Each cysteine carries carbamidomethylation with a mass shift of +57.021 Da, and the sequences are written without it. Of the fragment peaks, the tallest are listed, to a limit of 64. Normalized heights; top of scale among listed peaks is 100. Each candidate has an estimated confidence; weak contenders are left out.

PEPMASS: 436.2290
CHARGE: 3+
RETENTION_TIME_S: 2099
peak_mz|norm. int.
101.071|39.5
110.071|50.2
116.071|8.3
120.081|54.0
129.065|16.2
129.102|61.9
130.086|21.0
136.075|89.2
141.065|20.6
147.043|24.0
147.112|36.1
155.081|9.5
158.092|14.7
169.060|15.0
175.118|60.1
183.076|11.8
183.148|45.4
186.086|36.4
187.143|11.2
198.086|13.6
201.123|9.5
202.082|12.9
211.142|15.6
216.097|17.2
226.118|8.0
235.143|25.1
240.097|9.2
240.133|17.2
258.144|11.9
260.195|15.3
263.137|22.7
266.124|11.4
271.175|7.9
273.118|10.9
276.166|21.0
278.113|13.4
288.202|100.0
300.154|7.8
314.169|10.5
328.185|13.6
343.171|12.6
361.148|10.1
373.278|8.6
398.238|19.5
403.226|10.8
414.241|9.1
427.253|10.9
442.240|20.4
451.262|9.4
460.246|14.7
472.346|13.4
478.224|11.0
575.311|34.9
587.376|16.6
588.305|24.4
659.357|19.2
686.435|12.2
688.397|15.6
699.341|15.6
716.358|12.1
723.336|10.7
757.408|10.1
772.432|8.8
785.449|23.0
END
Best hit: VYNTIQQGDLR 0.99
Theoretical neutral mass: 1305.6677 Da
Matched intensity: 35%
Backbone bonds with an ion: 8 of 10
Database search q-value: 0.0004
From protein: Plastocyanin-like domain-containing protein (NITMOv2_3660, A0A0K2GHG0)
Location: 532-542
Taxon: Nitrospira moscoviensis
Observed mass: 1305.665 Da
Residues whose order the peaks leave open: V1-Y2, N3-T4
Interpreted peaks:
  175.12 y1
  288.20 y2
  403.23 y3
  460.25 y4
  588.31 y5
  716.36 y6
  263.14 b2
  478.22 b4
  158.09 y1-NH3
  271.18 y2-NH3
  442.24 y4-H2O
  699.34 y6-NH3
  235.14 a2
  101.07 Imm-Q
  136.08 Imm-Y

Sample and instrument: In terms of species, the sample is from Nitrospira moscoviensis. Recorded for this sample: run type: fraction series; strain: M-1; genome: NZ_CP011801.1; material: cells; medium: NOB mineral salts medium with nitrite; setting: membrane bioreactor, steady state; extract: soluble protein fraction, high pH reversed-phase fractionated; fraction: high pH fraction 3. Proteins were cut into peptides with trypsin. Data were collected on Q Exactive.